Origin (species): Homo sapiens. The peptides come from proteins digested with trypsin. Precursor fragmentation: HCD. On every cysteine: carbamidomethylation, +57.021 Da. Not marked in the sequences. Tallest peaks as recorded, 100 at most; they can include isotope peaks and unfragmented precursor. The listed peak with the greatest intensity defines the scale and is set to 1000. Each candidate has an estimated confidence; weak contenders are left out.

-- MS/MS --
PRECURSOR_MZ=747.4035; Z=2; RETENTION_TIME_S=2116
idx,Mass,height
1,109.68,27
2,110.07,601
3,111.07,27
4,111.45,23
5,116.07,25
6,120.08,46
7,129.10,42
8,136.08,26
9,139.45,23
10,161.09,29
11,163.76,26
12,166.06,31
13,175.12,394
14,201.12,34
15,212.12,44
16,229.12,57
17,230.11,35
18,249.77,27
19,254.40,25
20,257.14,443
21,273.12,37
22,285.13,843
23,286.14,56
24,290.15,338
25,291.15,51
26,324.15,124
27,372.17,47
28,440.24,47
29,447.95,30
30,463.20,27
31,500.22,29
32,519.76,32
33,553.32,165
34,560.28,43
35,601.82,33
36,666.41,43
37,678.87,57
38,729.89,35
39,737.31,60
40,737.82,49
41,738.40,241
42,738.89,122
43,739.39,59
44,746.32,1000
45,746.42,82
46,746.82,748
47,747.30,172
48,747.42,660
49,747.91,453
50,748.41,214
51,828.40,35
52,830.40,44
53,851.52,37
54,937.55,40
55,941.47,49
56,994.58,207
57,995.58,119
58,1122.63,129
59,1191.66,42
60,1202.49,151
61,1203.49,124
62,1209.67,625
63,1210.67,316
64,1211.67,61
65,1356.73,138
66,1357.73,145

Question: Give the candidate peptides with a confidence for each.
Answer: HFSQGSALILHQR, very strong

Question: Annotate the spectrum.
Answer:
imm H	110.07
imm H isotope	111.07
imm F	120.08
y1	175.12
a2	257.14
internal-SQG	273.12
b2	285.13
b2 isotope	286.14
b3	372.17
y3	440.24
b4	500.22
y4	553.32
y5	666.41
y12++	678.87
precursor-H2O++	738.40
precursor-NH3++	738.89
precursor-NH3++ isotope	739.39
b8	828.40
y8	937.55
b9	941.47
y9	994.58
y9 isotope	995.58
y10	1122.63
y11-H2O	1191.66
y11	1209.67
y11 isotope	1210.67
y11 2nd isotope	1211.67
y12	1356.73
y12 isotope	1357.73